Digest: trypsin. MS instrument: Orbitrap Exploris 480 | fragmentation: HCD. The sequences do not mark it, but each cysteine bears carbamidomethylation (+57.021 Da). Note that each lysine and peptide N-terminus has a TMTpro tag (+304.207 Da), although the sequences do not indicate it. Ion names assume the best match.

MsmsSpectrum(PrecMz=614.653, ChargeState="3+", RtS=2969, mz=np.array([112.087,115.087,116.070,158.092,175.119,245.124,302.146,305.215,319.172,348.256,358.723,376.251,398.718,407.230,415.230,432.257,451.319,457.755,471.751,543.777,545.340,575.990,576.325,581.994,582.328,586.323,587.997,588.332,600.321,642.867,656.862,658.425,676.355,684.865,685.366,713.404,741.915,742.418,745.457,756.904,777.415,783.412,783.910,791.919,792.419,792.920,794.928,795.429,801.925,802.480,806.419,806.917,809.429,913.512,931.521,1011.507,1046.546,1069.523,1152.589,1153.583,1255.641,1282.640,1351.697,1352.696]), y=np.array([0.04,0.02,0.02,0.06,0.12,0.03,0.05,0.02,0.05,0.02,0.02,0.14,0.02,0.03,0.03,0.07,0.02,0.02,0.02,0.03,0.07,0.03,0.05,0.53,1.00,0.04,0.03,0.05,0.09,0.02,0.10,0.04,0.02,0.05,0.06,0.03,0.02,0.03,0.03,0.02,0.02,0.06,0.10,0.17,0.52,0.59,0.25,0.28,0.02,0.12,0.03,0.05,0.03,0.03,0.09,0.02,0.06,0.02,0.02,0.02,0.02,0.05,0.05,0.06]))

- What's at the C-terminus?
  R = arginine.

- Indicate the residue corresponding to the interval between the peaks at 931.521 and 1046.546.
  The gap is 115.025, which matches aspartate (D), residue mass 115.027.

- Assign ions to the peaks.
  582.328 = p-H3PO4 3+ isotope | 581.994 = p-H3PO4 3+ | 376.251 = b1 | 802.480 = y8 | 175.119 = y1 | 656.862 = b10-H3PO4 2+ | 600.321 = b9-H3PO4 2+ | 931.521 = y9 | 432.257 = y4 | 545.340 = y5 | 1046.546 = y10 | 158.092 = y1-NH3 | 685.366 = y13-H3PO4 2+ isotope | 302.146 = y3-NH3 | 319.172 = y3 | 684.865 = y13-H3PO4 2+ | 658.425 = y6 | 112.087 = immonium R-NH3 | 407.230 = b5-H3PO4 2+ | 745.457 = y7 | 913.512 = y9-H2O | 742.418 = b12-H3PO4 2+ isotope | 415.230 = y4-NH3 | 713.404 = b11-H3PO4 2+ | 543.777 = b8-H3PO4 2+ | 245.124 = y2-NH3 | 741.915 = b12-H3PO4 2+ | 305.215 = intact tag | 457.755 = y9-NH3 2+ | 348.256 = a1 | 471.751 = b6-H3PO4 2+

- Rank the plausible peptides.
    APS(ph)RDEGSLLLGSR, probability 0.99

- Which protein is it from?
  Leucine-rich repeat-containing protein 41 (LRRC41, Q15345), residues 274 to 287.